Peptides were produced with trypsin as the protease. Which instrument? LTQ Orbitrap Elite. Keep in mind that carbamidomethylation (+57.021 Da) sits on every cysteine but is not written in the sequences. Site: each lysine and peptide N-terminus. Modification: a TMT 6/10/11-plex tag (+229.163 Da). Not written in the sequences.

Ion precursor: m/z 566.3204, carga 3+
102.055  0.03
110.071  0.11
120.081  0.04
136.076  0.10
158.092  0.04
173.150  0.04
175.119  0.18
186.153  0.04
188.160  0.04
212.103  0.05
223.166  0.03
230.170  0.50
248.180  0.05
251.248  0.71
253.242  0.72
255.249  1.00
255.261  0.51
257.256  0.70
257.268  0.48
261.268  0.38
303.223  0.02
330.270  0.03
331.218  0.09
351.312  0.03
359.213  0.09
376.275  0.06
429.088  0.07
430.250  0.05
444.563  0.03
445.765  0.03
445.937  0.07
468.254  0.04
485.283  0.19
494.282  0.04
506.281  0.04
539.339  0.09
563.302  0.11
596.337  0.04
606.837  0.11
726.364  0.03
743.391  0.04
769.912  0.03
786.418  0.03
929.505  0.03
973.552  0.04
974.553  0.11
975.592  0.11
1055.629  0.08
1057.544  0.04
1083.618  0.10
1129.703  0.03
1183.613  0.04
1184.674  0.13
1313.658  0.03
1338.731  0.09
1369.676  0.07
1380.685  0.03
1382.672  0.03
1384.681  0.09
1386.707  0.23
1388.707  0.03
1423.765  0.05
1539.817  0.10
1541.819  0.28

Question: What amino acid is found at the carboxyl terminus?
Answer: Arginine (R).

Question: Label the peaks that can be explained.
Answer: 175.12 y1 +R | 485.28 y4 +PNV | 596.34 y8^2 | 1338.73 y9 +F | 359.21 b1 +E | 506.28 b2 +F | 563.30 b3 +G | 726.36 b4 +Y | 1083.62 b5 +K | 606.84 b6^2 +E | 1423.77 b8 +PN | 158.09 y1-17 | 468.25 y4-17 | 331.22 a1 | 1055.63 a5 | 102.06 immonium E | 120.08 immonium F | 136.08 immonium Y | 230.17 intact tag

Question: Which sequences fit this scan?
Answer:
* EFGYKEPNVR (firm, 99%)

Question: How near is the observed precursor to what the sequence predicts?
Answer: A theoretical m/z of 566.3189 puts the error at +2.6 ppm.

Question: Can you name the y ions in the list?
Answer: y1, y4, y8 and y9.

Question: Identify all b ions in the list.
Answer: b1, b2, b3, b4, b5, b6 and b8.

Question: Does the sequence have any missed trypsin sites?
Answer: 1 missed, following K5.